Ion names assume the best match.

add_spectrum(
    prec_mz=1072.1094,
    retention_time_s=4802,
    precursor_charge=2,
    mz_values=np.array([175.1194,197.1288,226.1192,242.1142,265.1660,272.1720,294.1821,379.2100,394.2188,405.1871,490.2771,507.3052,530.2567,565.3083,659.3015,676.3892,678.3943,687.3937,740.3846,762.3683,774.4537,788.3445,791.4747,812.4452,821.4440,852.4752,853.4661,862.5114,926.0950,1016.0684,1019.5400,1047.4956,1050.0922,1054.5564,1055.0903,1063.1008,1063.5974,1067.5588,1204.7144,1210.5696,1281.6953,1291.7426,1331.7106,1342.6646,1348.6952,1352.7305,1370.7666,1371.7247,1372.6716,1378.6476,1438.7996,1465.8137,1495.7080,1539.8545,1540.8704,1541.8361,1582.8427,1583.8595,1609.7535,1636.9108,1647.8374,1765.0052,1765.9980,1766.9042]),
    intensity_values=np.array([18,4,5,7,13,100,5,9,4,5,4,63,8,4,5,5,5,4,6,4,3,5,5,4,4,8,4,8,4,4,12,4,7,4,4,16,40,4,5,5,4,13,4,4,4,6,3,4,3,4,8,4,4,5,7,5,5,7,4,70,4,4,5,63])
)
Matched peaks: no assignments
Top candidate: none found

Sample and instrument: Organism: Homo sapiens. Conditions of this sample: material: anti-Flag immunoprecipitate from whole-cell lysate; extract: Flag affinity pull-down, SDS-PAGE gel bands. The protein sample was treated with trypsin for digestion. Acquired on Q Exactive HF with HCD.